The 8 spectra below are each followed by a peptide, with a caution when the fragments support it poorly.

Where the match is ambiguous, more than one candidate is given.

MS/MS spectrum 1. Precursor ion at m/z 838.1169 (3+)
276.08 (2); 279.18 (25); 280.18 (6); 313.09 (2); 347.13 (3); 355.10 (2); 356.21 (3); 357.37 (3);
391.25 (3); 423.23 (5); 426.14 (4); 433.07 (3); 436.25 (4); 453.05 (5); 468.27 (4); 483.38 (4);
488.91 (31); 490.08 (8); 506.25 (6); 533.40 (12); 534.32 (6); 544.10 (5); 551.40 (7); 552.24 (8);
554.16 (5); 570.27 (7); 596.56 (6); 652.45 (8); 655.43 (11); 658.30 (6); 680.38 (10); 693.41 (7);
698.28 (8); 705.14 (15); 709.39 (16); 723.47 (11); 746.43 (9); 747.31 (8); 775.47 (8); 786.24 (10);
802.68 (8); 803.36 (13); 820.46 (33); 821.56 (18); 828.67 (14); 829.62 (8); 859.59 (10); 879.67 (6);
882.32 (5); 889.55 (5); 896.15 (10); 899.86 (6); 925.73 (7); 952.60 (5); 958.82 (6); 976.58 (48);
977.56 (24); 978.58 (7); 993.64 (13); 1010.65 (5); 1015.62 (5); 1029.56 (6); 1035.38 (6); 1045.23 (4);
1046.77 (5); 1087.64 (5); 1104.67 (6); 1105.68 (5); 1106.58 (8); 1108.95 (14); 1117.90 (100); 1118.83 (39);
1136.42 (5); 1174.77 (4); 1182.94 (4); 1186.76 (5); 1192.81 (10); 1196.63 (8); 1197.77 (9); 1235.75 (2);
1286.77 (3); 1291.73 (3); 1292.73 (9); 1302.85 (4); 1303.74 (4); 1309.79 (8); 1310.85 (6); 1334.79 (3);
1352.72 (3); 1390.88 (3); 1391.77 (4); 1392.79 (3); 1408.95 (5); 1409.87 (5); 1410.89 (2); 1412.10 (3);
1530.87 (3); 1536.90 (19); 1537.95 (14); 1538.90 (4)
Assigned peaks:
y2 +PY	279.18
y3 +F	426.14
y8	976.58
y8++	488.91
y9 +Q	1104.67
y12++ +ELV	723.47
y17++	1015.62
y20++ +ILQ	1192.81
b4	483.38
b5 +I	596.56
b6 +L	709.39
b8 +DQ	952.60
b10 +DE	1196.63
b11 +L	1309.79
b11++	655.43
b12 +V	1408.95
b12++	705.14
b13 +Q	1536.90
b19++	1117.90
b11-NH3	1292.73
y8 iso1	977.56
b11 iso1	1310.85
b13 iso1	1537.95
Peptide matches: {"QILQILDQDELVQPPLDKFPY": "confident, 99%"}

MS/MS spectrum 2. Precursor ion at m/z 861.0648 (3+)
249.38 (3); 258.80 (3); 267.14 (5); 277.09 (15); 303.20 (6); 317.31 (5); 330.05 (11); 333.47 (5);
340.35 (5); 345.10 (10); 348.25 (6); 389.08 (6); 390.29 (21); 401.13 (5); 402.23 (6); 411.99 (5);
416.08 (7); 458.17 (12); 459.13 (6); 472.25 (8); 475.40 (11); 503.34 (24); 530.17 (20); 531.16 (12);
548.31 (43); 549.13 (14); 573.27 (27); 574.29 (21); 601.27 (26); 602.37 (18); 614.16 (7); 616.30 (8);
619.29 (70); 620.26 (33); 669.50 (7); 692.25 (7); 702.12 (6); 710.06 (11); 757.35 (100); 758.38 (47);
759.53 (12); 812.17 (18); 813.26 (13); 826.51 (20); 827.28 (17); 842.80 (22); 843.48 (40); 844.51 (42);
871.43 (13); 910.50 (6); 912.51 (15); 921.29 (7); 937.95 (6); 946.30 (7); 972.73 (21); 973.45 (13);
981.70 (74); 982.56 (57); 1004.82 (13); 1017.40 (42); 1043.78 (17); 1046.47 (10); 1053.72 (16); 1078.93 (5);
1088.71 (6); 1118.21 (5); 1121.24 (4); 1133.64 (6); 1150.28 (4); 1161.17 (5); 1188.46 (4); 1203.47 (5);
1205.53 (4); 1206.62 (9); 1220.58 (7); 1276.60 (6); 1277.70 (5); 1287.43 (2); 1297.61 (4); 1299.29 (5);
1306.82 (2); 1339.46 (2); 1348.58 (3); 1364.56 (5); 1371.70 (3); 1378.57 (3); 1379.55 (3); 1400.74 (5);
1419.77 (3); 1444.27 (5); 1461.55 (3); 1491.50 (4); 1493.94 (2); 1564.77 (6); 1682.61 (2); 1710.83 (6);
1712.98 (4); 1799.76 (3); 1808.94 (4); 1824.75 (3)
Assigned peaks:
y5	573.27
y7 +PS	757.35
y9 +M[Oxidation]L	1017.40
y19++	981.70
b5	548.31
b6 +A	619.29
b10	1046.47
b12 +SS	1220.58
b14 +GT	1378.57
b17 +NAM[Oxidation]	1710.83
b18++ +L	912.51
b20++ +PS	1004.82
y4-H2O	458.17
b5-H2O	530.17
b6-H2O	601.27
b8-H2O	812.17
b12-NH3	1203.47
y19-H2O++ or y19-NH3++	972.73
b5 iso1	549.13
b6 iso1	620.26
y7 iso1	758.38
Peptide matches: {"EEFAAAPNDTSSGTNAM[Oxidation]LPSPESLK picked at isotope +1": "fairly confident, 95%", "EEFAAAPNDTSSGTN[Deamidated]AM[Oxidation]LPSPESLK": "doubtful, 5%"}

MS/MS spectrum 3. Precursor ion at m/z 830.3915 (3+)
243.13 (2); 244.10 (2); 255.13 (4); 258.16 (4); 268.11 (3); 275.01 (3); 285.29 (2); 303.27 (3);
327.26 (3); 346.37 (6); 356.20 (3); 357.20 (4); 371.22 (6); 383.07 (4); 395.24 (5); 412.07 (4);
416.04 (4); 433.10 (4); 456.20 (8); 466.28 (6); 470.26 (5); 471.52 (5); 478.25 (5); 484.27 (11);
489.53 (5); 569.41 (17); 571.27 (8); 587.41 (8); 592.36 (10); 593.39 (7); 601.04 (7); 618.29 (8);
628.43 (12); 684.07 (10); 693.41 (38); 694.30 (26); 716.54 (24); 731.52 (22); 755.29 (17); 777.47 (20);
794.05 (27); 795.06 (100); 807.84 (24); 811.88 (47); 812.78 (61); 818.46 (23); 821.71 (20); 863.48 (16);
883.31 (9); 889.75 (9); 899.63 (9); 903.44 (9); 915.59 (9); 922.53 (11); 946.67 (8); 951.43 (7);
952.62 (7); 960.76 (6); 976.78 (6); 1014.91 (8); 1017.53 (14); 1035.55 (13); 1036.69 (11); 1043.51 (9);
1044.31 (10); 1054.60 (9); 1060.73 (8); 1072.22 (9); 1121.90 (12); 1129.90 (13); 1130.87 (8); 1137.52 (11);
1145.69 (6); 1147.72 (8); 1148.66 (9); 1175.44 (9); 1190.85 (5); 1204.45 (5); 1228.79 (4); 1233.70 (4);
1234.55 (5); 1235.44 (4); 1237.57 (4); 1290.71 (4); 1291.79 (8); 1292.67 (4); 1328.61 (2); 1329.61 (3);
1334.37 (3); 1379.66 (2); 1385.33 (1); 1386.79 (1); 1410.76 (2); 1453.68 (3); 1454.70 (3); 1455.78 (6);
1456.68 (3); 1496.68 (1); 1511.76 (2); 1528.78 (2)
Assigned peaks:
y4	478.25
y5 +N	592.36
y6 +T	693.41
y8 +GI	863.48
y10 +GN[Deamidated]	1035.55
y12++ +GY	628.43
b5	456.20
b6 +I	569.41
b11	1147.72
b12 +S	1234.55
b13 +G	1291.79
b15 +YG	1511.76
y2-H2O	258.16
y19++ or y10-H2O	1017.53
b12 iso1	1235.44
b13 iso1	1292.67
Peptide matches: {"IPSASIWGN[Deamidated]GYSGYGN[Deamidated]GITNTTTR": "confident, 98%"}

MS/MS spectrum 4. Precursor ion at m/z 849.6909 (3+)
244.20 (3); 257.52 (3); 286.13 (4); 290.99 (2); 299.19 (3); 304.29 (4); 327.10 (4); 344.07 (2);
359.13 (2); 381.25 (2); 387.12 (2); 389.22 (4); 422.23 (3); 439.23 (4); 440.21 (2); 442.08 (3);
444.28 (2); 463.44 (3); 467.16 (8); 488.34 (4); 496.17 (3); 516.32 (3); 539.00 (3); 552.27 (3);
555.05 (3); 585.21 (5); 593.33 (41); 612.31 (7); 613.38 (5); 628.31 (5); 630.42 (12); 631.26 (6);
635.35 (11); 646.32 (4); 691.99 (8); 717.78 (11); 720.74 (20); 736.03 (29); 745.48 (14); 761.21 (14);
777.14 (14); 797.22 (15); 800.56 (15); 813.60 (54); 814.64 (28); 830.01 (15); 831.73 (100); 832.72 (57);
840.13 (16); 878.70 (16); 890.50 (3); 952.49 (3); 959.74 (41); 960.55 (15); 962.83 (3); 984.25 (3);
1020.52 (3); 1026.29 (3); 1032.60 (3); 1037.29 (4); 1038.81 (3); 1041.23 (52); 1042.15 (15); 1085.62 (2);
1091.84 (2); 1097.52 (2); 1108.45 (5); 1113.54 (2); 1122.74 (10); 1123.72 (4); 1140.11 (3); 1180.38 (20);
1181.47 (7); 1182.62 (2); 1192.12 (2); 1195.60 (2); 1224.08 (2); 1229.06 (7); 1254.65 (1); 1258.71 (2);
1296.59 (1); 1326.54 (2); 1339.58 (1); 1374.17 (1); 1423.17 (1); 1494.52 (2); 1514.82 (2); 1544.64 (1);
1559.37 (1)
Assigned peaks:
y5	628.31
y7 +YV	890.50
y11++	691.99
y12++ +G	720.74
y14++ +DA	813.60
y16++ +YE	959.74
y17++ +Y	1041.23
y18++ +Y	1122.74
y19++ +D	1180.38
b3 +TSD	304.29
b4 +Y	467.16
b5 +Y	630.42
b8 +YED	1037.29
b9 +A	1108.45
b13	1494.52
y2-H2O	244.20
y3-H2O	381.25
b3-H2O	286.13
b5-H2O	612.31
a4	439.23
b5 iso1	631.26
Peptide matches: {"TSDYYYEDAGSNQYYVTQHDK": "confident, 99%"}

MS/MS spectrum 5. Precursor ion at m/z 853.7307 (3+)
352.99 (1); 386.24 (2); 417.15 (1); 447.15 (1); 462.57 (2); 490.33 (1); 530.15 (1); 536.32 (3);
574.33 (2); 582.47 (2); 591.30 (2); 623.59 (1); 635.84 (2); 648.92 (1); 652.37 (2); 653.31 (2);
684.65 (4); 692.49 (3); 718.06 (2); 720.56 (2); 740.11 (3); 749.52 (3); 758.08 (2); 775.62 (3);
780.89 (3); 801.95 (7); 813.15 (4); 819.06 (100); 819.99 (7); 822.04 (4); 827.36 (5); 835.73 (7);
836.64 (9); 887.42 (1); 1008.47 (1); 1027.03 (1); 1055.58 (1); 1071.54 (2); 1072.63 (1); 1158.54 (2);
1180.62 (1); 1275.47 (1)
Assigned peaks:
y14++	827.36
b12++	692.49
y10-H2O	1158.54
Peptide matches: {"LTNNSTQFYNISPAVDDSM[Carbamidomethyl]TQR": "doubtful, 20%", "LTNNSTQFYNISPAVD[Carbamidomethyl]DSMTQR": "doubtful, 10%", "LTNNSTQFYNISPAVDD[Carbamidomethyl]SMTQR": "doubtful, 10%", "none of these": "tentative, 60%"}

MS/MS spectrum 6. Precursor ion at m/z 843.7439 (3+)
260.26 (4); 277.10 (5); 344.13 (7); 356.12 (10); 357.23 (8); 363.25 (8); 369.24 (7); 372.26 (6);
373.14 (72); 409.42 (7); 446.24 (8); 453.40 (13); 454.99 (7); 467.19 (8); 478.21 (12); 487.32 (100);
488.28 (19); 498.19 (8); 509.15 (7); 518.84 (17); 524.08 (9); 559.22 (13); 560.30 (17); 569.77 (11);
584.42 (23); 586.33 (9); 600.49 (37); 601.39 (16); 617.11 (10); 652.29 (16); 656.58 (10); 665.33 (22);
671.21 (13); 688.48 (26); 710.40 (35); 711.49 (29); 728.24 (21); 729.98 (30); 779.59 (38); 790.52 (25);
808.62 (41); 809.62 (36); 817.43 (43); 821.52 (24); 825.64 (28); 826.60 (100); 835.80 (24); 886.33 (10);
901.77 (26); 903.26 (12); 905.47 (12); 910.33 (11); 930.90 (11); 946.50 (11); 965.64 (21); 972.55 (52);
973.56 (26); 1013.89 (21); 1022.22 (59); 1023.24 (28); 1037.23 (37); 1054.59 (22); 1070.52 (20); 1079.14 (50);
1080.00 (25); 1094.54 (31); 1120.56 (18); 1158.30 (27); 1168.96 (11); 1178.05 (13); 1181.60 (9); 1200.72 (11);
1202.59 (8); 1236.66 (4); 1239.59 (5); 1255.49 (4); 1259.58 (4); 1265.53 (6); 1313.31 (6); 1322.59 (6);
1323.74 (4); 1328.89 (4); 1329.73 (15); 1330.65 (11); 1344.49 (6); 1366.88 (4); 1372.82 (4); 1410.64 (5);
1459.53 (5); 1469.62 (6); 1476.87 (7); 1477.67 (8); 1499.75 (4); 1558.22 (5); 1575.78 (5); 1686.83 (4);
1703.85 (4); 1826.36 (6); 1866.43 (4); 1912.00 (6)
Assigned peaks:
y3 +PTR	373.14
y4 +N	487.32
y5 +I	600.49
y8 +EDQ	972.55
y12	1476.87
y13 +V	1575.78
y15++ +PF	910.33
b5	710.40
b11++	729.98
b12++ +V	779.59
b13 +E	1686.83
b15++ +DQ	965.64
b16++ +I	1022.22
b17++ +N	1079.14
b19++ +PT	1178.05
y9-NH3	1054.59
b15-H2O	1912.00
b10-H2O++ or y11-H2O++	656.58
y11++ or b10++	665.33
b14++ or y15-H2O++	901.77
y10 or b9	1200.72
b10 or y11	1329.73
y4 iso1	488.28
y5 iso1	601.39
y8 iso1	973.56
Peptide matches: {"KIC[Carbamidomethyl]NH[Carbamidomethyl]PFVFEEVEDQINPTR": "doubtful, 35%", "[Carbamidomethyl]-KIC[Carbamidomethyl]NHPFVFEEVEDQINPTR": "doubtful, 35%", "none of these": "doubtful, 30%"}

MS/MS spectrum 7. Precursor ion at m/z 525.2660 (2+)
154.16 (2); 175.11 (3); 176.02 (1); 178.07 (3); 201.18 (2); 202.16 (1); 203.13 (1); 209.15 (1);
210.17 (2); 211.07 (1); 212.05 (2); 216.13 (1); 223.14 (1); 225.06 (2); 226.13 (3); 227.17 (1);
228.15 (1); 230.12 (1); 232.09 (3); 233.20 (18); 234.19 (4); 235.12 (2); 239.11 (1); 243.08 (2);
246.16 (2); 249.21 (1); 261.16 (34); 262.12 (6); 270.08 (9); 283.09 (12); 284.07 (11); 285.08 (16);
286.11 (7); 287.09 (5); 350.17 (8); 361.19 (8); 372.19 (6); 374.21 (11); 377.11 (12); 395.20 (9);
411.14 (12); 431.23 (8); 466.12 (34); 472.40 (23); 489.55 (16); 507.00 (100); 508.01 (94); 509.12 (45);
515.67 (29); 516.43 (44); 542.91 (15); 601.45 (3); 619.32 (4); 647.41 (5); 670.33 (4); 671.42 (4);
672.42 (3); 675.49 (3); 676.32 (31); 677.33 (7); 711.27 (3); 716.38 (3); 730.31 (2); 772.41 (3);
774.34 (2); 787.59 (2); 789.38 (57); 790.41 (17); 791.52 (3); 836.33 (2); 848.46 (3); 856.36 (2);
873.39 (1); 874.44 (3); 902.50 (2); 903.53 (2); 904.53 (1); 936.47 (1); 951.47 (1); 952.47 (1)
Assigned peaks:
y2 +N[Deamidated]K	262.12
y5 +DQN	619.32
y6 +G	676.32
y7 +I	789.38
y7++	395.20
b2 +LF	261.16
b3 +I	374.21
b4 +G	431.23
y7-NH3	772.41
a2	233.20
precursor-H2O++	516.43
y6 iso1	677.33
y7 iso1	790.41
Peptide matches: {"LFIGDQNN[Deamidated]K": "fairly confident, 90%"}

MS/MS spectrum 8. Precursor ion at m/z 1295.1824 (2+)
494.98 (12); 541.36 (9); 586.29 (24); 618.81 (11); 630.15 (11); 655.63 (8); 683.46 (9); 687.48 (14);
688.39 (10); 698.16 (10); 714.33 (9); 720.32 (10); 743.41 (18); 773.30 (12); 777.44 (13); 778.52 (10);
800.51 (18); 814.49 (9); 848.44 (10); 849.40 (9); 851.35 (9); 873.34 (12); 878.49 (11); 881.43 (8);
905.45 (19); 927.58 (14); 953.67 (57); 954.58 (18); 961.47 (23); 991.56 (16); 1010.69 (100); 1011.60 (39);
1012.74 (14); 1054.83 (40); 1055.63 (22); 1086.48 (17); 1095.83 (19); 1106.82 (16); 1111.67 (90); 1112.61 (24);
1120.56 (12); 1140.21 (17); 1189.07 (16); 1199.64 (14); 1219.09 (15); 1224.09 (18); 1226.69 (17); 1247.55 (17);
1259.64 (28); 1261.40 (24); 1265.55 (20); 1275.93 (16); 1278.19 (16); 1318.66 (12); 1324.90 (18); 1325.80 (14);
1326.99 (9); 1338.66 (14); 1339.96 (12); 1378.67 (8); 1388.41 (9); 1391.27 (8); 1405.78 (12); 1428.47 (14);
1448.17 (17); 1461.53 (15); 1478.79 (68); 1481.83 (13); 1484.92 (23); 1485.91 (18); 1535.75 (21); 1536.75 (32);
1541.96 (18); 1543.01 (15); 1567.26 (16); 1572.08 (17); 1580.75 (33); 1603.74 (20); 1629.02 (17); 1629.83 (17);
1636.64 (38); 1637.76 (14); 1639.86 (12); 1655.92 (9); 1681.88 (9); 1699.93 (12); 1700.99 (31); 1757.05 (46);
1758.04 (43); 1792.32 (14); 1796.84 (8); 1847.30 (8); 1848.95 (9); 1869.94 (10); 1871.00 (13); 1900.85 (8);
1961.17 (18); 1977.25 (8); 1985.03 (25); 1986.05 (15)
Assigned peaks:
y6	687.48
y7 +I	800.51
y9 +PI	1010.69
y10 +T	1111.67
y12 +NV	1324.90
y13 +C[Carbamidomethyl]	1484.92
y14 +G	1541.96
y15 +S	1629.02
y16 +A	1699.93
y17 +G	1757.05
y18 +I	1869.94
y19 +D	1985.03
b7	720.32
b10 +IGA	961.47
b13 +SGC[Carbamidomethyl]	1265.55
b15 +NV	1478.79
y16-H2O	1681.88
b13-H2O	1247.55
y9 iso1	1011.60
y10 iso1	1112.61
y12 iso1	1325.80
y13 iso1	1485.91
y14 iso1	1543.01
y15 iso1	1629.83
y17 iso1	1758.04
y18 iso1	1871.00
y19 iso1	1986.05
Peptide matches: {"SSAFVIDIGASGC[Carbamidomethyl]NVTPIID[Carbamidomethyl]GIVVK": "tentative, 40%", "none of these": "tentative, 60%"}

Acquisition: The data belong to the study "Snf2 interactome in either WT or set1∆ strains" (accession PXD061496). The sample originates from Saccharomyces cerevisiae. The study asks whether the histone H3K4 methyltransferase complex SET1C/COMPASS interacts with and methylates the SWI/SNF remodeler subunit Snf2 in vivo. GFP-tagged Snf2 was affinity-purified with GFP nanobodies from wild-type and set1 deletion yeast strains (three biological replicates each, plus untagged controls), and co-purifying proteins and modifications were identified by LC-MS/MS. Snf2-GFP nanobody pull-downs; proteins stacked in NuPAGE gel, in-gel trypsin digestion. Protease used: trypsin. Instrument: Orbitrap Fusion. Fragments were measured at unit resolution, so match them within 0.5 m/z.